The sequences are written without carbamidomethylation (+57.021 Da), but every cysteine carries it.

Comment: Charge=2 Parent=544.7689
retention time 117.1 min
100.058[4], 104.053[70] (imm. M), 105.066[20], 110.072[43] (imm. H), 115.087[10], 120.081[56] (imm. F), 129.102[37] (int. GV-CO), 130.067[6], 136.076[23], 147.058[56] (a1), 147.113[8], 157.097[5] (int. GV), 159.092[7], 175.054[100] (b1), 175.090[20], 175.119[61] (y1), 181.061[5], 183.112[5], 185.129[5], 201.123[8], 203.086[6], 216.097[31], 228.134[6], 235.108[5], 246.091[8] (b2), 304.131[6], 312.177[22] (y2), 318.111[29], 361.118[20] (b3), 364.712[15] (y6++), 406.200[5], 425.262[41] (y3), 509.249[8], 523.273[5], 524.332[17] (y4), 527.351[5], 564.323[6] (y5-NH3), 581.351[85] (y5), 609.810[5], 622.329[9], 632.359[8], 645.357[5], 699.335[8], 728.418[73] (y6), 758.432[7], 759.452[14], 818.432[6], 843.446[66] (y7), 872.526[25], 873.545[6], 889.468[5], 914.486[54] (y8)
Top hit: (+43.01)-MADFGVLHR
Posterior probability: 90%
Modifications: carbamylation on the N-terminus | Elemental formula: C47H73N15O13S | Precursor error: -0.0 ppm | Backbone bonds with an ion: 8 of 8 | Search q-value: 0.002 | Residues whose order the peaks leave open: none

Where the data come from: Digestion protease: trypsin. The measurements were made on Q Exactive.